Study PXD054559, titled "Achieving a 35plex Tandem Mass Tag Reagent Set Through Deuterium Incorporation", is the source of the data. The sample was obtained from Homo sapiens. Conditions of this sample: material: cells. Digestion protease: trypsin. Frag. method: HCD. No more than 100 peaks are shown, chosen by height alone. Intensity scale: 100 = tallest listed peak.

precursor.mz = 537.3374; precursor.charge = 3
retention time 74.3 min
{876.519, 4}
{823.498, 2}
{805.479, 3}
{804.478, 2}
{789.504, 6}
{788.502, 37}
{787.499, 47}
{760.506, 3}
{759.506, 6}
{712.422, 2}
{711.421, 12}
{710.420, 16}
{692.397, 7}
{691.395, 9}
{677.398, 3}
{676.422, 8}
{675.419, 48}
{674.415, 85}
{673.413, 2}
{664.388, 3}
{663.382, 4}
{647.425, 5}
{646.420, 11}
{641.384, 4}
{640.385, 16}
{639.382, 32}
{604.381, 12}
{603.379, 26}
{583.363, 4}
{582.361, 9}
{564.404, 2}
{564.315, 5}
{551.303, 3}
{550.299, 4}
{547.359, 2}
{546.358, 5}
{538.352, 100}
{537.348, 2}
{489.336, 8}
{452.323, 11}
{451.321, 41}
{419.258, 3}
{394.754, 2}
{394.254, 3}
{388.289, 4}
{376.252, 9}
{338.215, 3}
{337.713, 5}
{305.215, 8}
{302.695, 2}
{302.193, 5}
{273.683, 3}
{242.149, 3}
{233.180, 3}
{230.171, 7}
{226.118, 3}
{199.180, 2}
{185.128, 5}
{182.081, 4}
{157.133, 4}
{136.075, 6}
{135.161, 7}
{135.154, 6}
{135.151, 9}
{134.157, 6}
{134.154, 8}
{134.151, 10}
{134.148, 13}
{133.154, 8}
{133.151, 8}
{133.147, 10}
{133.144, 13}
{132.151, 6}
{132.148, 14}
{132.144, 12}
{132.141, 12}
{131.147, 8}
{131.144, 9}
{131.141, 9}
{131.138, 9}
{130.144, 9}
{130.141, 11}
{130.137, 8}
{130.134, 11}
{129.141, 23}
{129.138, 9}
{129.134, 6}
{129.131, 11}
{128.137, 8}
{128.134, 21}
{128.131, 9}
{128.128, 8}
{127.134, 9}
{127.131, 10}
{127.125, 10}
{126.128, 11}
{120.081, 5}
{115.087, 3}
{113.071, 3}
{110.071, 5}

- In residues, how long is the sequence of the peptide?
  11 residues.

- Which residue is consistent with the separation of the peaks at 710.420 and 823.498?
  Peak-to-peak difference 113.078; matches leucine or isoleucine (L/I), residue mass 113.084.

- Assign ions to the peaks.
  y1 = 451.321 | y2 = 582.361 | y3 = 639.382 | y4 = 710.420 | y5 = 823.498 | b1 = 376.252 | b2 = 489.336 | b3 = 546.358 | b4 = 603.379 | b5 = 674.415 | b6 = 787.499 | a5 = 646.420 | a6 = 759.506 | int(AL-CO) = 157.133 | int(AL) = 185.128 | int(GAL) = 242.149 | cleaved tag = 305.215 | tag reporter = 126.128 | tag reporter = 127.125 | tag reporter = 127.131 | tag reporter = 127.134 | tag reporter = 128.128 | tag reporter = 128.131 | tag reporter = 128.134 | tag reporter = 128.137 | tag reporter = 129.131 | tag reporter = 129.134 | tag reporter = 129.138 | tag reporter = 129.141 | tag reporter = 130.134 | tag reporter = 130.137 | tag reporter = 130.141 | tag reporter = 130.144 | tag reporter = 131.138 | tag reporter = 131.141 | tag reporter = 131.144 | tag reporter = 131.147 | tag reporter = 132.141 | tag reporter = 132.144 | tag reporter = 132.148 | tag reporter = 132.151 | tag reporter = 133.144 | tag reporter = 133.147 | tag reporter = 133.151 | tag reporter = 133.154 | tag reporter = 134.148 | tag reporter = 134.151 | tag reporter = 134.154 | tag reporter = 134.157 | tag reporter = 135.151 | tag reporter = 135.154 | tag reporter = 135.161 | y1 13C = 452.323 | b3 13C = 547.359 | y2 13C = 583.363 | b4 13C = 604.381 | y3 13C = 640.385 | y3 13C2 = 641.384 | a5 13C = 647.425 | b5 13C = 675.419 | b5 13C2 = 676.422 | y4 13C = 711.421 | y4 13C2 = 712.422 | a6 13C = 760.506 | b6 13C = 788.502 | b6 13C2 = 789.504

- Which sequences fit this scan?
  1) [TMTpro]-AIGGALLAGMK[TMTpro] (prob. 0.99)

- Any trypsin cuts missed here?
  No site was missed.

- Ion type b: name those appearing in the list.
  b1, b2, b3, b4, b5 and b6.

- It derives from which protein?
  Protein SCO1 homolog, mitochondrial (SCO1, O75880), residues 103 to 113.